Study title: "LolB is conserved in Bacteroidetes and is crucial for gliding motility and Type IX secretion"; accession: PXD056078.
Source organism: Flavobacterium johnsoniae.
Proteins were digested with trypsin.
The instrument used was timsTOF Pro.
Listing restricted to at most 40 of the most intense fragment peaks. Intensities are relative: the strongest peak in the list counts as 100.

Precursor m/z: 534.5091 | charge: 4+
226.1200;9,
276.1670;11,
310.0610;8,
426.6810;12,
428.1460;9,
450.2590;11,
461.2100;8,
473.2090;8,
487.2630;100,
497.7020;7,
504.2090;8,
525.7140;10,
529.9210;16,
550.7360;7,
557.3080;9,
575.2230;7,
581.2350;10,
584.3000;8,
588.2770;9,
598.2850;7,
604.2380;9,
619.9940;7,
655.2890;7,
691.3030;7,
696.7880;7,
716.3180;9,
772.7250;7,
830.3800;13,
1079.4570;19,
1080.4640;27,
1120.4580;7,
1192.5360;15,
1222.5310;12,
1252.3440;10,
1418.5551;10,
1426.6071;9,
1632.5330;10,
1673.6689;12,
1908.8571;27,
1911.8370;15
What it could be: {"IITTGPQSVELINNDPNTR with an iron(III) ion in place of three protons (+52.911 Da); the site is not settled": "possible, 40%"}
Neutral mass: 2134.007 Da
Assigned peaks:
| m/z | ion |
|---|---|
| 276.17 | y2 |
| 487.26 | y4 |
| 716.32 | y6 |
| 830.38 | y7 |
| 1908.86 | y17 |
| 1079.46 | b10 |
| 1192.54 | b11 |